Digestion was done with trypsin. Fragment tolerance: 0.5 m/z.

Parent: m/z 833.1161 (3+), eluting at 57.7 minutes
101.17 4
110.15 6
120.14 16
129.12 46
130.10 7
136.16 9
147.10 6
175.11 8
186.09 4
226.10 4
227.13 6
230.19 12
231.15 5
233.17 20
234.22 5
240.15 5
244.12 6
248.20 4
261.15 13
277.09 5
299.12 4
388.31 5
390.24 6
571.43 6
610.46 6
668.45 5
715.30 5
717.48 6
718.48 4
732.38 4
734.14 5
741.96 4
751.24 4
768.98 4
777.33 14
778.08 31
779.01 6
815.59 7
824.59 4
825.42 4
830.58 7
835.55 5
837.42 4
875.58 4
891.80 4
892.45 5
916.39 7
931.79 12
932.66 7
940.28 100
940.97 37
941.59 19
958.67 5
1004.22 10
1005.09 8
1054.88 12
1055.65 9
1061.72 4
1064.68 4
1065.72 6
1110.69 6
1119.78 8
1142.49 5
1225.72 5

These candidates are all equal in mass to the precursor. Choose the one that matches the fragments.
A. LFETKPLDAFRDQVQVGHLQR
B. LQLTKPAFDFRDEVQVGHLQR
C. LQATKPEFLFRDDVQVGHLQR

Answer: A

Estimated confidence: high
Annotation:
y1 +R	175.11
y5	610.46
y7 +QV	837.42
y9 +QV	1064.68
y11^2+ +RD	668.45
y12^2+ +F	741.96
y13^2+ +A	777.33
y16^2+ +PLD	940.28
y17^2+ +K	1004.22
y18^2+ +T	1054.88
b2 +LF	261.15
b3 +E	390.24
b12^2+	717.48
y16-17^2+	931.79
a2	233.17
immonium H	110.15
immonium F	120.14